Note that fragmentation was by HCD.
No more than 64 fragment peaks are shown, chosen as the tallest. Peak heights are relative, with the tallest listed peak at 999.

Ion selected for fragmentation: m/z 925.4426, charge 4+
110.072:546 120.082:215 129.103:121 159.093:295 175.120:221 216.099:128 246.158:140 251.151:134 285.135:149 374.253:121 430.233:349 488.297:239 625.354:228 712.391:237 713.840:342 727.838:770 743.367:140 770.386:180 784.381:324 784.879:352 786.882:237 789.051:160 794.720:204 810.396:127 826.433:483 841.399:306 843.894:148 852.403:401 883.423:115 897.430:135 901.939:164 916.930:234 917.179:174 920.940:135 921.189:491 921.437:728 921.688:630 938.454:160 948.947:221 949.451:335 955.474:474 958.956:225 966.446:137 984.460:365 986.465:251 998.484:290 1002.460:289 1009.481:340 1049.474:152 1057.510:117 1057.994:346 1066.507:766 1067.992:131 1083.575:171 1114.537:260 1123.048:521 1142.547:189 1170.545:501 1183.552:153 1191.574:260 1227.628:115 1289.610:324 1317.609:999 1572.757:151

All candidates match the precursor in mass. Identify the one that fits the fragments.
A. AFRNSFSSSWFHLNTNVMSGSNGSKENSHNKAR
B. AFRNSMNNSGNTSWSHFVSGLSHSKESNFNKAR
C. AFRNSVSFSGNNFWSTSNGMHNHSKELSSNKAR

Answer: A

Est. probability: 99%
Peak assignments: 175.120: y1+, 246.158: y2+, 374.253: y3+, 488.297: y4+, 625.354: y5+, 712.391: y6+, 826.433: y7+, 955.474: y8+, 1083.575: y9+, 1227.628: y11+, 743.367: y14++, 1572.757: y15+, 786.882: y15++, 852.403: y16++, 901.939: y17++, 958.956: y18++, 1009.481: y19++, 1066.507: y20++, 1123.048: y21++, 1191.574: y22++, 794.720: y22+++, 810.396: b7+, 897.430: b8+, 984.460: b9+, 1170.545: b10+, 1317.609: b11+, 727.838: b12++, 784.381: b13++, 841.399: b14++, 948.947: b16++, 998.484: b17++, 938.454: y8-NH3+, 843.894: y16-NH3++, 1057.510: y20-H2O++, 1057.994: y20-NH3++, 1114.537: y21-NH3++, 966.446: b9-H2O+, 1142.547: a10+, 1289.610: a11+, 920.940: prec-H2O++++, 921.189: prec-NH3++++, 216.099: NT internal, 251.151: HL internal, 285.135: FH internal, 110.072: Imm-H, 120.082: Imm-F, 159.093: Imm-W, 784.879: b13++ isotope, 921.437: prec-NH3++++ isotope, 921.688: prec-NH3++++ 2nd isotope, 949.451: b16++ isotope